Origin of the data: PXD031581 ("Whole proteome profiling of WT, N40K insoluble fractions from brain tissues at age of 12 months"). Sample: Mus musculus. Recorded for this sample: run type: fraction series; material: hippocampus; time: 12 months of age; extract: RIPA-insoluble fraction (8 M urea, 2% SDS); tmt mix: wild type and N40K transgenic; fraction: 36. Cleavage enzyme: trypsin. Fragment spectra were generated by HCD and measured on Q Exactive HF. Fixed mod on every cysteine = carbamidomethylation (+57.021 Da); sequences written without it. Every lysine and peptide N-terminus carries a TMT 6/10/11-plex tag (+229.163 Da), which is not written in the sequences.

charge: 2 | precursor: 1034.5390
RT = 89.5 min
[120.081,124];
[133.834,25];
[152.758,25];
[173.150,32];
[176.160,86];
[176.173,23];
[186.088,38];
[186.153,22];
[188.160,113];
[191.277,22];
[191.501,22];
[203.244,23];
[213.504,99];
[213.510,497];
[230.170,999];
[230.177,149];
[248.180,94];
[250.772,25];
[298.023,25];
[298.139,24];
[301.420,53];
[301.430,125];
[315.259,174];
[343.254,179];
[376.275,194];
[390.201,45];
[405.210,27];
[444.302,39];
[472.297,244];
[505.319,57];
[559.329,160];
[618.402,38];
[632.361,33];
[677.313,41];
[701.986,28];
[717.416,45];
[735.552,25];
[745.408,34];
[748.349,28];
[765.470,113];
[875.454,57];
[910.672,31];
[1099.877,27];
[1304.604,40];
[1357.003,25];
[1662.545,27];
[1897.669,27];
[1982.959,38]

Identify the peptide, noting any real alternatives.
IESWENAEDFLEK (secure, 99%)

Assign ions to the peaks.
120.081	imm(F)
230.170	intact tag
315.259	a1
343.254	b1
376.275	y1
390.201	FLE internal
444.302	a2
472.297	b2
505.319	y2
559.329	b3
618.402	y3
717.416	a4
745.408	b4
765.470	y4

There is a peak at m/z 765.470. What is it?
The m/z 765.470 peak is y4, meaning the last 4 residues (FLEK), charge 1+.